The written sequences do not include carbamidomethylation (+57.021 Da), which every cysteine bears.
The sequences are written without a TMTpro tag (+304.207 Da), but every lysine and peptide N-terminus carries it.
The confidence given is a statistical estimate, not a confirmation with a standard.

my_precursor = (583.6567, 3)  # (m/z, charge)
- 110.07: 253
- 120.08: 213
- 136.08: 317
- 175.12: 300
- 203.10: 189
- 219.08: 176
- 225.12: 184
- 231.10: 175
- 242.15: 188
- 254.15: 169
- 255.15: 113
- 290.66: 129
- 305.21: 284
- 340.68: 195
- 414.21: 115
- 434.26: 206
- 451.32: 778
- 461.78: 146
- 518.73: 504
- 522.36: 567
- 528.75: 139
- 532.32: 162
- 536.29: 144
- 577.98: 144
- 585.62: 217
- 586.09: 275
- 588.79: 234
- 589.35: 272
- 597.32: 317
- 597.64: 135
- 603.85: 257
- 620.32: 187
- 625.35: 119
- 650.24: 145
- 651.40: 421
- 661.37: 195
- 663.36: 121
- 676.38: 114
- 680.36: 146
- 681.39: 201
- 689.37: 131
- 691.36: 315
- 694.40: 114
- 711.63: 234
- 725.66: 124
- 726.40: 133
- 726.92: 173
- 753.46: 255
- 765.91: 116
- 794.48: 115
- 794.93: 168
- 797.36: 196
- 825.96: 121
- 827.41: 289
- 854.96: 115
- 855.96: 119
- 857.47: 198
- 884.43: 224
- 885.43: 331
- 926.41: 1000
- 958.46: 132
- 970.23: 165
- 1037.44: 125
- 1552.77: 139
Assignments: 451.32 y1; 522.36 y2; 651.40 y3; 461.78 y6^2+; 434.26 b1; 597.32 b2; 827.41 b4; 884.43 b5; 680.36 b3-18; 577.98 precursor-17^3+; 136.08 Imm-Y; 305.21 intact tag
Candidate: EYTEGLTEAK - firm
Modified residues: only the fixed ones | Molecular formula: C65[13C]14H127N13[15N]4O26 | Theoretical neutral mass: 1747.9489 Da | Mass error: -0.4 ppm | Cleavages seen: 7 of 9 | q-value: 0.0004 | Protein: Pro-interleukin-16 (IL16, Q14005) | Species: Homo sapiens | Neutral mass: 1747.948 Da

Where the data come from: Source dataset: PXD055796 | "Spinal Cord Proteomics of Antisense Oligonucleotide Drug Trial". Species sampled: Homo sapiens. Sample conditions: run type: fraction series; material: spinal cord tissue; extract: high-pH reversed-phase peptide fraction; fraction: 55. Proteins were cut into peptides with trypsin. The instrument was Orbitrap Astral, and the fragmentation method was HCD.